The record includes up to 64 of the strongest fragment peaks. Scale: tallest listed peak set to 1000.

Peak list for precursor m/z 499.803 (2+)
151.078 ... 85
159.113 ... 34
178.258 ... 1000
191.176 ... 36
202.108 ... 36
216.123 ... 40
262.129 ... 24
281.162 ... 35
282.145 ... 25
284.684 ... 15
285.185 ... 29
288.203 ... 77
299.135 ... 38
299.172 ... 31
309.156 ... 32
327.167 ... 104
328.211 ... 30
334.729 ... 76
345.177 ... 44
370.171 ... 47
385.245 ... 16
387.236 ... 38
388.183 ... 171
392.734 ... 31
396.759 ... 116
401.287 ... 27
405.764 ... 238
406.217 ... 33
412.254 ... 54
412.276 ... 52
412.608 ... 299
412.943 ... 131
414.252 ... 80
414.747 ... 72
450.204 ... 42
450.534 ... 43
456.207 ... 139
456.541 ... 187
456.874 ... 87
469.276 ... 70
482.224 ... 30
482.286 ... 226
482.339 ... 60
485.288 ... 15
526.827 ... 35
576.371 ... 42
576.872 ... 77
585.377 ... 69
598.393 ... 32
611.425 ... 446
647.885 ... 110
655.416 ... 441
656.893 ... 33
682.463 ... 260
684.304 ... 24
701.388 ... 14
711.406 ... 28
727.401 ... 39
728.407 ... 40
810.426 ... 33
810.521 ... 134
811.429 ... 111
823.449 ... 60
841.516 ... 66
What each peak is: 288.203 -> y2, 401.287 -> y3, 611.425 -> y5, 682.463 -> y6, 810.521 -> y7, 405.764 -> y7++, 388.183 -> b4, 711.406 -> b7, 299.135 -> b3-H2O, 370.171 -> b4-H2O
Likeliest peptide: STQAPLIIR
Assignment confidence: 99%
Modified residues: none
Formula: C44H79N13O13
Bonds covered: 5 of 8
Organism: Homo sapiens
Observed mass: 997.591 Da
Order not fixed by the main ion series: S1-T2, P5-L6, I8-R9

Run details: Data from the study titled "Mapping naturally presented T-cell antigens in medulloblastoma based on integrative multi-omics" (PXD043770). The biological material was derived from Homo sapiens. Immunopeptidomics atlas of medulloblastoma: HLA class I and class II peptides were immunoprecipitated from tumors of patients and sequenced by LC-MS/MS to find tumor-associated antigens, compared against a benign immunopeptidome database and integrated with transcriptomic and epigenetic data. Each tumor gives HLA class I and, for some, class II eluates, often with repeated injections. Experimental condition: material: brain tumor tissue; clinical group: medulloblastoma; extract: HLA class I immunoprecipitation (W6/32). Prep note: protease digestion skipped. The mass spectrometer used was Orbitrap Fusion Lumos, with CID as the fragmentation method.